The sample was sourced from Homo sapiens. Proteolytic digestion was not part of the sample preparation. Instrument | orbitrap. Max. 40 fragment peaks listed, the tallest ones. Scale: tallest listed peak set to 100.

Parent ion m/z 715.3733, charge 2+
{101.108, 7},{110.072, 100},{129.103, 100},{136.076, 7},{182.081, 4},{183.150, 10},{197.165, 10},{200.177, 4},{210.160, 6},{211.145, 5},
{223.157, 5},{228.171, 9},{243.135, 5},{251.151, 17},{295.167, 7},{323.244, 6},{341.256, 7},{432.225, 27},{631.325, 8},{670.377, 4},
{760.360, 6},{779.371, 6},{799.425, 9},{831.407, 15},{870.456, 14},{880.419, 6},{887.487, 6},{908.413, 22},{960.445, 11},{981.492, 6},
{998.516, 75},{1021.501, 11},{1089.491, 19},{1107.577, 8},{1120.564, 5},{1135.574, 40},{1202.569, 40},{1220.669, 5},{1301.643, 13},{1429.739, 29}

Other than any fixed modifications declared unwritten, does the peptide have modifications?
No modifications to list.

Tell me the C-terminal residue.
Y (tyrosine).

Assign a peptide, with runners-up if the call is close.
KVLEEAEAQHLY (0.99)

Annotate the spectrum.
imm. H 110.072
b9 998.516
b10 1135.574
y10 1202.569
prec 1429.739
y3 432.225
y9 1089.491
HL internal 251.151
y7 831.407
b8 870.456
y11 1301.643
y8 960.445
b7 799.425
b2 228.171
y5 631.325
a10 1107.577
y2 295.167
b3 341.256
a1 101.108
imm. Y 136.076
b3-18 323.244
b9-17 981.492
b2-18 210.160
y6 760.360
HL-28 internal 223.157
b2-17 211.145
LE internal 243.135
y1 182.081
a2 200.177
b6 670.377

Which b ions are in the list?
b2, b3, b6, b7, b8, b9 and b10.

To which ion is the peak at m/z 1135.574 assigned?
What appears at m/z 1135.574 is b10, namely the first 10 residues (KVLEEAEAQH), charge 1+.

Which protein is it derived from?
Poly(ADP-ribose) glycohydrolase (PARG, Q86W56), residues 579 to 590.